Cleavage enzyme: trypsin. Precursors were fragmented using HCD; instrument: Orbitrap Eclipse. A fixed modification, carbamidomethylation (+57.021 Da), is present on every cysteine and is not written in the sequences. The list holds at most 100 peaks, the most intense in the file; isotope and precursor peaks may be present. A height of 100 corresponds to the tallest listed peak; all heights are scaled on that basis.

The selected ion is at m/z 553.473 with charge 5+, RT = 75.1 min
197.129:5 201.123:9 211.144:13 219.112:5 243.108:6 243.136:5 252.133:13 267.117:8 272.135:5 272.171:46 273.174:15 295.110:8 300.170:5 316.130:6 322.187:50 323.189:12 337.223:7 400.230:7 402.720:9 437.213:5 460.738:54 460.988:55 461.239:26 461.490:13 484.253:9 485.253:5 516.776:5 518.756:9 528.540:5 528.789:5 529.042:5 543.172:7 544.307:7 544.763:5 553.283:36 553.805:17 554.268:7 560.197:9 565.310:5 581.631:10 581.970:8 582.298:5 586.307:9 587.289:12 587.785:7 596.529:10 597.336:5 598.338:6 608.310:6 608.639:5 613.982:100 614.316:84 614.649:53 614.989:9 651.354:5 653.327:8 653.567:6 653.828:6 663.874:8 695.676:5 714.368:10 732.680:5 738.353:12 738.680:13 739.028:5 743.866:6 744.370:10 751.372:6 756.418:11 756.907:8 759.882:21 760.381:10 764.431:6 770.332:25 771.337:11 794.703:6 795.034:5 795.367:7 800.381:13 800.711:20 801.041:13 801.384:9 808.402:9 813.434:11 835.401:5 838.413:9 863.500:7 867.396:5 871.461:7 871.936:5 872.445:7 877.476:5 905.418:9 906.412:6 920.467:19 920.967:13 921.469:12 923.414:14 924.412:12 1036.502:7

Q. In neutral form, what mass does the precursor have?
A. In daltons, 2762.329, from (m/z − 1.00728) × 5.

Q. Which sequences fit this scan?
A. GPPLWEEDPGAKDVVHIDNEKDFR, 99%

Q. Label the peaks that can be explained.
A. 613.982 = y16 3+, 614.316 = y16 3+ isotope, 614.649 = y16 3+ 2nd isotope, 322.187 = y2, 770.332 = int PLWEED, 800.711 = y20 3+ isotope, 920.467 = y16 2+, 923.414 = y7, 801.041 = y20 3+ 2nd isotope, 800.381 = y20 3+, 920.967 = y16 2+ isotope, 252.133 = b3, 587.289 = y9 2+, 323.189 = y2 isotope, 738.353 = y19 3+, 924.412 = y7 isotope, 921.469 = y16 2+ 2nd isotope, 771.337 = int PLWEED isotope, 581.631 = y15 3+, 744.370 = y12 2+ isotope, 560.197 = int WEED, 518.756 = y8 2+, 905.418 = y7-H2O, 808.402 = y6, 614.989 = y16 3+ 3rd isotope, 581.970 = y15 3+ isotope, 872.445 = y15 2+ isotope, 1036.502 = y8, 743.866 = y12 2+, 437.213 = y3, 565.310 = y4, 219.112 = y3 2+, 871.936 = y15 2+